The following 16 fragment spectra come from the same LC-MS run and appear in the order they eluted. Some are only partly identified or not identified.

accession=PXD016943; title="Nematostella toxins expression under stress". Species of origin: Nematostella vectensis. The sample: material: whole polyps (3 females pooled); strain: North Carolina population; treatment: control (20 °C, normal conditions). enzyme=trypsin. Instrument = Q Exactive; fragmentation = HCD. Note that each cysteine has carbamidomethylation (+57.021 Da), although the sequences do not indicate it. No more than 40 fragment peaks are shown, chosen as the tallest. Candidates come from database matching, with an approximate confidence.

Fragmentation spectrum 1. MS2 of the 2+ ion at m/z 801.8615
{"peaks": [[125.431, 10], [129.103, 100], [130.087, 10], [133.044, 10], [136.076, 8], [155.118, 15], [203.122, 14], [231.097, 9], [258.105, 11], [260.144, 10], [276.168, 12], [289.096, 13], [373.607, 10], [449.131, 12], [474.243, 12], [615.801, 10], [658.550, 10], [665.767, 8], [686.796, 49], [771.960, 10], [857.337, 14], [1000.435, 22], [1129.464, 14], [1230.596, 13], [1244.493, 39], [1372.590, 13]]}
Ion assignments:
| m/z | ion |
|---|---|
| 276.17 | y2 +TR |
| 1000.44 | y8 |
| 1129.46 | y9 +E |
| 1244.49 | y10 +D |
| 1372.59 | y11 +K |
| 686.80 | y11++ |
| 474.24 | b4 |
| 203.12 | a2 |
| 136.08 | Y immonium |
Peptide matches:
- VMKDESTEDYETR - 0.90
Mods: none
Mass error: +12.8 ppm
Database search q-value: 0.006
Organism: Nematostella vectensis
Measured neutral mass: 1601.708 Da

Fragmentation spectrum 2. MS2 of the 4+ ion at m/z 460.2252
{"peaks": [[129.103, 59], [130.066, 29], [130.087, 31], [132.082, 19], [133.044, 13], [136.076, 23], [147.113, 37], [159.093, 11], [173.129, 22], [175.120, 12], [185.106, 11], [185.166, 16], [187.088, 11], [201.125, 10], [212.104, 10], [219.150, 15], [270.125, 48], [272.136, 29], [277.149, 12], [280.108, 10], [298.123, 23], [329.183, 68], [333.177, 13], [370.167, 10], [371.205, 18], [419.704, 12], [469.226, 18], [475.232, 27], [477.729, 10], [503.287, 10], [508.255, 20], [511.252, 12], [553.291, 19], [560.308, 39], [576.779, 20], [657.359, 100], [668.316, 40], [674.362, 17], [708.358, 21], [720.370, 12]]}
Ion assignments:
| m/z | ion |
|---|---|
| 147.11 | y1 +K |
| 333.18 | y3 +GE |
| 503.29 | y5 +GL |
| 560.31 | y6 +G |
| 657.36 | y7 +P |
| 329.18 | y7++ |
| 477.73 | y9++ +CH |
| 576.78 | y11++ +PT |
| 475.23 | y13+++ +RD |
| 508.26 | y14+++ +V |
| 129.10 | y1-H2O |
| 130.09 | y1-NH3 |
| 298.12 | b2-H2O |
| 553.29 | b4-H2O |
| 277.15 | b4-H2O++ |
| 668.32 | b5-H2O |
| 212.10 | int. PGG |
| 272.14 | int. RD |
| 371.21 | int. VRD |
| 511.25 | int. PGGLGE |
| 133.04 | C(cam) immonium |
| 159.09 | W immonium |
Peptide matches:
- EWVRDPTCHPGGLGEK - 0.99
Mods: only the fixed ones
Mass error: +7.6 ppm
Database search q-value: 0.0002
Organism: Nematostella vectensis
Measured neutral mass: 1836.872 Da

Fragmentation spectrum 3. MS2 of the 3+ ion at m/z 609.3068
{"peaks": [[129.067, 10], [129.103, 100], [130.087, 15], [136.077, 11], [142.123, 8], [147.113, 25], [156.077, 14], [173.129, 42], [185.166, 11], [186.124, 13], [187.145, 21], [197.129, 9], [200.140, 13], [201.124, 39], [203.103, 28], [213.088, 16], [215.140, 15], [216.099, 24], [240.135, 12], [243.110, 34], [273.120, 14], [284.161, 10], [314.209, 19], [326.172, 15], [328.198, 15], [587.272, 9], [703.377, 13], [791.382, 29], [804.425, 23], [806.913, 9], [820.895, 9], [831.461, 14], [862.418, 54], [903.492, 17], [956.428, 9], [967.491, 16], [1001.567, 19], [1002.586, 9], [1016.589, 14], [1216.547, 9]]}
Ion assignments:
| m/z | ion |
|---|---|
| 147.11 | y1 +K |
| 284.16 | y4++ +EYK |
| 1216.55 | y9 |
| 820.90 | y13++ |
| 186.12 | b2 +GK |
| 129.10 | y1-H2O |
| 130.09 | y1-NH3 |
| 136.08 | Y immonium |
Peptide matches:
- GKPDIVFEEDEEYKK - 0.70
Measured neutral mass: 1824.899 Da

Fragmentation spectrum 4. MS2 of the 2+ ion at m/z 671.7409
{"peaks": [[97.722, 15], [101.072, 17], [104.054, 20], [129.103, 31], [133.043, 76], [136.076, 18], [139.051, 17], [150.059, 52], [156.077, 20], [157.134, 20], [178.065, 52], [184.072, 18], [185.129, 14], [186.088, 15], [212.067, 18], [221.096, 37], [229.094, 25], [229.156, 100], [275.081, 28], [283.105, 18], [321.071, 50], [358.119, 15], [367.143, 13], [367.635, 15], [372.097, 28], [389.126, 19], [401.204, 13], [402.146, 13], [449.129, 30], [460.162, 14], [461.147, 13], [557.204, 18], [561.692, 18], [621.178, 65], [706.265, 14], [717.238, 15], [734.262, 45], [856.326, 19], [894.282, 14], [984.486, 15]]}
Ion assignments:
| m/z | ion |
|---|---|
| 150.06 | y1 +M |
| 221.10 | y2 +A |
| 321.07 | b2 +CC |
| 449.13 | b3 +Q |
| 621.18 | b5 +GD |
| 734.26 | b6 +L |
| 717.24 | b6-NH3 |
| 133.04 | a1 |
| 706.27 | a6 |
| 389.13 | int. CNN |
| 460.16 | int. CNNA |
| 461.15 | int. CQGD |
| 101.07 | Q immonium |
| 104.05 | M immonium |
Peptide matches:
- CCQGDLCNNAM - 0.95
Mods: only the fixed ones
Mass error: +7.6 ppm
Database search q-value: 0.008
Organism: Nematostella vectensis
Measured neutral mass: 1341.467 Da

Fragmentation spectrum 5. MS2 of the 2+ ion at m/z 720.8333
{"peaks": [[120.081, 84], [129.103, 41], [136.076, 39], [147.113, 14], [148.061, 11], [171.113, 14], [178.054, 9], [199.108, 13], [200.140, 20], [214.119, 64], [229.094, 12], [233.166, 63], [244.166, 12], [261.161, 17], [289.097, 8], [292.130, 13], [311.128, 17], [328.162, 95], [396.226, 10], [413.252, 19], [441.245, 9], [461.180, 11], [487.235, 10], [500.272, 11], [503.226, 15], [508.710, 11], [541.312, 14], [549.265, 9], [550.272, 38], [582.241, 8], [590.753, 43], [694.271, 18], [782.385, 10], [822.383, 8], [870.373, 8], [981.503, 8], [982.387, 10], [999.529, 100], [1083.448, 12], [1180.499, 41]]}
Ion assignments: -
Peptide matches: no confident match
Measured neutral mass: 1439.652 Da

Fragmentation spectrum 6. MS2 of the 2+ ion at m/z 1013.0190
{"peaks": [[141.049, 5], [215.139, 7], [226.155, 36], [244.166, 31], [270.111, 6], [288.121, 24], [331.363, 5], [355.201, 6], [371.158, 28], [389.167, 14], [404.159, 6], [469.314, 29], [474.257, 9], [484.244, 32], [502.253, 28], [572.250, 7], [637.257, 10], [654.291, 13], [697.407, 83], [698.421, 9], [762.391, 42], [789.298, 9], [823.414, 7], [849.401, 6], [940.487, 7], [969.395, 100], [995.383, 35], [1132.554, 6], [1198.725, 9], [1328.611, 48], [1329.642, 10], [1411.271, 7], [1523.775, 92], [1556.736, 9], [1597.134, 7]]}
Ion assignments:
| m/z | ion |
|---|---|
| 244.17 | y2 +PK |
| 469.31 | y4 +PK |
| 697.41 | y6 +PM |
| 1523.78 | y13 |
| 762.39 | y13++ |
| 288.12 | b3 +TGE |
| 389.17 | b4 +T |
| 502.25 | b5 +L |
| 1328.61 | b12 |
| 1556.74 | b14 +PM |
| 226.16 | y2-H2O |
| 270.11 | b3-H2O |
| 371.16 | b4-H2O |
| 484.24 | b5-H2O |
| 823.41 | b8-H2O |
| 474.26 | a5 |
| 215.14 | int. TL |
Peptide matches:
- TGETLPEIEDKDPMPKPK - 0.90
Mods: none
Mass error: +4.9 ppm
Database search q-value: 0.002
Organism: Nematostella vectensis
Measured neutral mass: 2024.023 Da

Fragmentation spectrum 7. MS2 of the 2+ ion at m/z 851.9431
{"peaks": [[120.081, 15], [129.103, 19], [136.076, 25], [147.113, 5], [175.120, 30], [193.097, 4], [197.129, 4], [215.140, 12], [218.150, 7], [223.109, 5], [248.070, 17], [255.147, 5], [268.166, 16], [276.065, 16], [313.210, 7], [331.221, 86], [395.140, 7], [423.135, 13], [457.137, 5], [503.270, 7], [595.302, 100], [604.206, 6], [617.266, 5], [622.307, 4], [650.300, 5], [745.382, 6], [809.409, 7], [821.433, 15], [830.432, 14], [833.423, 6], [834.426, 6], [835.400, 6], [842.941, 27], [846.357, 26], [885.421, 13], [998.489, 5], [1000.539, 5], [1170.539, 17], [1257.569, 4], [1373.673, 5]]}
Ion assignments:
| m/z | ion |
|---|---|
| 175.12 | y1 +R |
| 331.22 | y2 +R |
| 503.27 | y4 +GD |
| 595.30 | y11++ |
| 215.14 | b2 +IT |
| 1000.54 | b10 |
| 313.21 | y2-H2O |
| 885.42 | y8-NH3 |
| 197.13 | b2-H2O |
| 268.17 | b3-H2O |
| 842.94 | precursor-H2O++ |
Peptide matches:
- ITALDSSLAQAEGDRR - 0.90
Mods: none
Mass error: +4.2 ppm
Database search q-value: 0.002
Organism: Nematostella vectensis
Measured neutral mass: 1701.872 Da

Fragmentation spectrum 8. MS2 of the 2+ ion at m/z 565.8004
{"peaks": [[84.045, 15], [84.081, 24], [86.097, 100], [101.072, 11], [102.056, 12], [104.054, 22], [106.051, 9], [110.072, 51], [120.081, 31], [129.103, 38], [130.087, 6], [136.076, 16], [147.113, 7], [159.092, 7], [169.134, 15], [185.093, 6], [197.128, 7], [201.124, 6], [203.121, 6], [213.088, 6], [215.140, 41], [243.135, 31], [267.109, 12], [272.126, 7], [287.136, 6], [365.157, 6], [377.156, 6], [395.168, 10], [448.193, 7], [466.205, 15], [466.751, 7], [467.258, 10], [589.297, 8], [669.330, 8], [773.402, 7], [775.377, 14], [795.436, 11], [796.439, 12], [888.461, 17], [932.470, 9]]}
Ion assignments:
| m/z | ion |
|---|---|
| 147.11 | y1 +K |
| 589.30 | y5 |
| 775.38 | y6 +W |
| 888.46 | y7 +L |
| 243.14 | b2 +IE |
| 129.10 | y1-H2O |
| 130.09 | y1-NH3 |
| 215.14 | a2 |
| 84.05 | E-H2O immonium |
| 84.08 | K-NH3 immonium |
| 86.10 | L/I immonium |
| 101.07 | Q immonium |
| 102.06 | E immonium |
| 159.09 | W immonium |
Peptide matches:
- IELWNQAEK - 0.85
Mods: none
Mass error: +8.4 ppm
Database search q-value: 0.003
Measured neutral mass: 1129.586 Da

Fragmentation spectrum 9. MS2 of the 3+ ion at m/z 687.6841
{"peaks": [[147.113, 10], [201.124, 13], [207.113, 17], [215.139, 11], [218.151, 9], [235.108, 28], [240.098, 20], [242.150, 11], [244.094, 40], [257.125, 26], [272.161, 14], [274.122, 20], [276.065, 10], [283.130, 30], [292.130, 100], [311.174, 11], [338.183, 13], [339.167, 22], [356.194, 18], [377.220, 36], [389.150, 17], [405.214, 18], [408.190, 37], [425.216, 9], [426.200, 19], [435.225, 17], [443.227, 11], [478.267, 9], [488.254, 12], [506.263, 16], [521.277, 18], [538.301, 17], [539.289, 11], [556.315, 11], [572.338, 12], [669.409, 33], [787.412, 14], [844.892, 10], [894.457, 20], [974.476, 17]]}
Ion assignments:
| m/z | ion |
|---|---|
| 147.11 | y1 +K |
| 218.15 | y2 +A |
| 787.41 | y16++ |
| 894.46 | y18++ +DV |
| 974.48 | y19++ +C |
| 274.12 | b2 +IC |
| 389.15 | b3 +D |
| 201.12 | y2-NH3 |
| 272.16 | y3-NH3 |
| 478.27 | y10-NH3++ |
Peptide matches:
- ICDVSEADKADVDIAVAAAK - 0.90
Mods: only the fixed ones
Mass error: +10.1 ppm
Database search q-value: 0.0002
Organism: Nematostella vectensis
Measured neutral mass: 2060.030 Da

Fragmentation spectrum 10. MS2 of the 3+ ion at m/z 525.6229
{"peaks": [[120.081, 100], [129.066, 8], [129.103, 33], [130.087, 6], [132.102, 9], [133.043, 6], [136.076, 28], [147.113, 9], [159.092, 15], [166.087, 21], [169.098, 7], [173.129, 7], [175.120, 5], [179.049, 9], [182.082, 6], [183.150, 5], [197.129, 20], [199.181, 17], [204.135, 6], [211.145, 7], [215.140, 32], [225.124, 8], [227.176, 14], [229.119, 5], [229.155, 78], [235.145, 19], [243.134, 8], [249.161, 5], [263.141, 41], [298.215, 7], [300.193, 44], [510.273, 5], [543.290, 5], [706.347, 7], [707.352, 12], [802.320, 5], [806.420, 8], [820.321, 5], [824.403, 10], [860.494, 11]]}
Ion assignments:
| m/z | ion |
|---|---|
| 147.11 | y1 +K |
| 204.14 | y2 +G |
| 860.49 | y8 |
| 243.13 | b2 +EL |
| 129.10 | y1-H2O |
| 130.09 | y1-NH3 |
| 300.19 | y3-NH3 |
| 225.12 | b2-H2O |
| 706.35 | b13-NH3++ |
| 215.14 | a2 |
| 120.08 | F immonium |
Peptide matches:
- ELEQSKPALDFLGK - 0.65
Measured neutral mass: 1573.847 Da

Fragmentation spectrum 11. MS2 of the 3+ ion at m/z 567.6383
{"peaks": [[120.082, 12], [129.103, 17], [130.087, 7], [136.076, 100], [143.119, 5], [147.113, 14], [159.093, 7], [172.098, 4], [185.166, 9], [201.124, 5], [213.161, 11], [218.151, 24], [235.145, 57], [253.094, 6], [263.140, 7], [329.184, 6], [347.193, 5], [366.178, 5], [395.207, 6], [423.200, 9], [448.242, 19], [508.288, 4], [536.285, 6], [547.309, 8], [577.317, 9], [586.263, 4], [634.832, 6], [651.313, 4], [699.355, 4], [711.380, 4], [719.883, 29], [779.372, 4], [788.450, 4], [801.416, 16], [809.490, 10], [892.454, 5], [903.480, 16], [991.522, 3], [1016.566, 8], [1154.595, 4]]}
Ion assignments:
| m/z | ion |
|---|---|
| 147.11 | y1 +K |
| 218.15 | y2 +A |
| 347.19 | y3 +E |
| 448.24 | y4 +T |
| 547.31 | y5 +V |
| 788.45 | y7 +QL |
| 903.48 | y8 +D |
| 1016.57 | y9 +I |
| 577.32 | y10++ +H |
| 634.83 | y11++ +D |
| 719.88 | y13++ +GI |
| 801.42 | y14++ +Y |
| 263.14 | b2 +VY |
| 1154.60 | b10 |
| 129.10 | y1-H2O |
| 130.09 | y1-NH3 |
| 201.12 | y2-NH3 |
| 329.18 | y3-H2O |
| 235.15 | a2 |
| 185.17 | int. LV-CO |
| 213.16 | int. LV |
| 253.09 | int. DH |
| 366.18 | int. IDH |
| 423.20 | int. GIDH |
| 136.08 | Y immonium |
Peptide matches:
- VYGIDHIDQLVTEAK - 0.99
Mods: none
Mass error: +8.8 ppm
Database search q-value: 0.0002
Organism: Nematostella vectensis
Measured neutral mass: 1699.893 Da

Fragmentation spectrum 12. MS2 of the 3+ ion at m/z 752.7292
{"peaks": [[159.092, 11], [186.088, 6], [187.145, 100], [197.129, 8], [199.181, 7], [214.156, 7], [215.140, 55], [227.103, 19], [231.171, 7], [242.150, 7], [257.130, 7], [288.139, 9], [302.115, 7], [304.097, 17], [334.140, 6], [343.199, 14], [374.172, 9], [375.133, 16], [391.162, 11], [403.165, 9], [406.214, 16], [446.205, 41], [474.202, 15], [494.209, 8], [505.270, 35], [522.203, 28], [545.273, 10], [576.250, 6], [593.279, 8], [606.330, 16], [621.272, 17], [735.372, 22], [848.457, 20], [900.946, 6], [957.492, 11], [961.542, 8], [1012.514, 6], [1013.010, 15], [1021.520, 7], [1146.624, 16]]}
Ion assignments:
| m/z | ion |
|---|---|
| 406.21 | y3 +CVK |
| 606.33 | y5 +TV |
| 735.37 | y6 +E |
| 848.46 | y7 +L |
| 961.54 | y8 +I |
| 1146.62 | y10 +GQ |
| 900.95 | y16++ |
| 957.49 | y17++ +I |
| 1021.52 | y18++ +Q |
| 215.14 | b2 +TL |
| 343.20 | b3 +Q |
| 1012.51 | y18-H2O++ |
| 1013.01 | y18-NH3++ |
| 197.13 | b2-H2O |
| 187.15 | a2 |
| 186.09 | int. GQ |
| 214.16 | int. LQ-CO |
| 242.15 | int. LQ |
Peptide matches:
- TLQIDDSHTVGQILETVCVK - 0.90
Mods: only the fixed ones
Mass error: +8.4 ppm
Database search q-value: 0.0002
Organism: Nematostella vectensis
Measured neutral mass: 2255.166 Da

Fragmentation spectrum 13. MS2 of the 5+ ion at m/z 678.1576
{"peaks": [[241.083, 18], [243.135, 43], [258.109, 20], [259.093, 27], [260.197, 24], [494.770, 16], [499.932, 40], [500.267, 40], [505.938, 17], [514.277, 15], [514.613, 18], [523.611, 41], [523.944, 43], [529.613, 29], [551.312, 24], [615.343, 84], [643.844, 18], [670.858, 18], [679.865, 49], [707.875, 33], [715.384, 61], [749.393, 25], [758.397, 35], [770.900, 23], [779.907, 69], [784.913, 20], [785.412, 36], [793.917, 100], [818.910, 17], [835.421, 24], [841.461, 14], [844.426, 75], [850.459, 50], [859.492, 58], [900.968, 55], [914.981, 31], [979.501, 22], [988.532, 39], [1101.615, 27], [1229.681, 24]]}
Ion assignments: -
Peptide matches: not identified
Measured neutral mass: 3385.752 Da

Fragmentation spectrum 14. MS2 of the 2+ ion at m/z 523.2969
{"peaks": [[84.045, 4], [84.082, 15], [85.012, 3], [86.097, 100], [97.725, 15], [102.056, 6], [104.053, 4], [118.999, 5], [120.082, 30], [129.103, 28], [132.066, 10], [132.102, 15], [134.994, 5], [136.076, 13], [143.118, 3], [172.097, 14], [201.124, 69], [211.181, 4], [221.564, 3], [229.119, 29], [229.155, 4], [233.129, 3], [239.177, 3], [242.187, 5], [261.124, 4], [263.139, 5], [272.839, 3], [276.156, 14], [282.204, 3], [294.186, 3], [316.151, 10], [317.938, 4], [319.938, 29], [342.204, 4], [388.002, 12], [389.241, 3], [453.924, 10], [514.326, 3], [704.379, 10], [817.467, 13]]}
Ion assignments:
| m/z | ion |
|---|---|
| 276.16 | y2 +KE |
| 389.24 | y3 +L |
| 704.38 | y6 +DSI |
| 817.47 | y7 +L |
| 229.12 | b2 +DL |
| 342.20 | b3 +L |
| 201.12 | a2 |
| 242.19 | int. LK |
| 316.15 | int. LDS |
| 84.05 | E-H2O immonium |
| 84.08 | K-NH3 immonium |
| 86.10 | L/I immonium |
| 102.06 | E immonium |
Peptide matches:
- DLLDSILKE - 0.40
Measured neutral mass: 1044.579 Da

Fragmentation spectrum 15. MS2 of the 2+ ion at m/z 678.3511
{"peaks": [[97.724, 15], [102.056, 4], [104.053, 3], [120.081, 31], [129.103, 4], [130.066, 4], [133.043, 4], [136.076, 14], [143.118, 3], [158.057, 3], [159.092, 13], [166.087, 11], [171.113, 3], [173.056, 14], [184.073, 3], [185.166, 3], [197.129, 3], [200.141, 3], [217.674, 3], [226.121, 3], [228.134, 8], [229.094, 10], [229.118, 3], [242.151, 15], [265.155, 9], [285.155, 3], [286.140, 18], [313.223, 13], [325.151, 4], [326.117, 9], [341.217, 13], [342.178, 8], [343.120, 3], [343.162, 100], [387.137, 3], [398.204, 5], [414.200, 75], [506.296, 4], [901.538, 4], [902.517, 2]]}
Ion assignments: -
Peptide matches: unidentified
Measured neutral mass: 1354.688 Da

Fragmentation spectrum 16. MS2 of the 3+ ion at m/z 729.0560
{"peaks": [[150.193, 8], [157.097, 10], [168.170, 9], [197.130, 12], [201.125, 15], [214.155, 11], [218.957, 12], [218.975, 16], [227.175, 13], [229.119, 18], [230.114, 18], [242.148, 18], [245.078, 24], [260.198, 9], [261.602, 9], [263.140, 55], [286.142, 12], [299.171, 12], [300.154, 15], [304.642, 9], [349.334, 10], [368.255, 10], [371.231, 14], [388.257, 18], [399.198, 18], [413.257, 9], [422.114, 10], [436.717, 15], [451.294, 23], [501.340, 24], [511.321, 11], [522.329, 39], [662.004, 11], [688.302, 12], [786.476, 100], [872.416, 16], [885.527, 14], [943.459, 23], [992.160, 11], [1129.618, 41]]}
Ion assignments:
| m/z | ion |
|---|---|
| 260.20 | y2 +LK |
| 388.26 | y3 +Q |
| 501.34 | y4 +L |
| 786.48 | y7 +GDI |
| 1129.62 | y10 +DEV |
| 688.30 | b6 |
| 872.42 | b8 +LA |
| 943.46 | b9 +A |
| 371.23 | y3-NH3 |
| 286.14 | int. EVG |
| 300.15 | int. AID |
Peptide matches:
- EMLDQALAAIDEVGDILQLK - 0.90
Mods: none
Mass error: +5.2 ppm
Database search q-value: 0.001
Organism: Nematostella vectensis
Measured neutral mass: 2184.146 Da